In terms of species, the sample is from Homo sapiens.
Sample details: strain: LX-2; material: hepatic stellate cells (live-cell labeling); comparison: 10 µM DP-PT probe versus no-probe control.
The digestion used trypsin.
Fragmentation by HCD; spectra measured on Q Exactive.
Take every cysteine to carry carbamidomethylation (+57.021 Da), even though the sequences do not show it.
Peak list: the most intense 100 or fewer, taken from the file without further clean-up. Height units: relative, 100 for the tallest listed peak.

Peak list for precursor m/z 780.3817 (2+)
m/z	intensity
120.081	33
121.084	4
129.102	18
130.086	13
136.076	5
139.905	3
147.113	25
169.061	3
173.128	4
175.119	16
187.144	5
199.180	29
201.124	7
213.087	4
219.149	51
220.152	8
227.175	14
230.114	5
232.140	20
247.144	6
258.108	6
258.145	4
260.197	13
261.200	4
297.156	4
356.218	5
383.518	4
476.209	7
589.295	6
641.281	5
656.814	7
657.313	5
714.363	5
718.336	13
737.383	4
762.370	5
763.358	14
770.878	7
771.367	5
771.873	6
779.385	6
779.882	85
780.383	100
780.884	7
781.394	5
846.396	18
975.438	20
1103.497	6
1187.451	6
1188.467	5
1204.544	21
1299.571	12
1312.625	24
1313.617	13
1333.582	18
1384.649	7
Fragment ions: y1 +R at 175.119 | y2 +G at 232.140 | y4 +ED at 476.209 | y5 +I at 589.295 | y6 +E at 718.336 | y7 +Q at 846.396 | y8 +E at 975.438 | y9 +Q at 1103.497 | y10 +T at 1204.544 | y11 +E at 1333.582 | b2 +LL at 227.175 | b3 +E at 356.218 | b6 +TQE at 714.363 | a2 at 199.180 | prec 2+ at 780.383 | prec 2+ iso1 at 780.884
Interpretation: LLETQEQEIEDGR
Estimated probability: 0.99
Alternatives: n/a
PTMs: none; Molecular formula: C64H106N18O27; Theoretical neutral mass: 1558.7475 Da; Precursor error: +0.9 ppm; Species: Homo sapiens; Precursor neutral mass: 1558.749 Da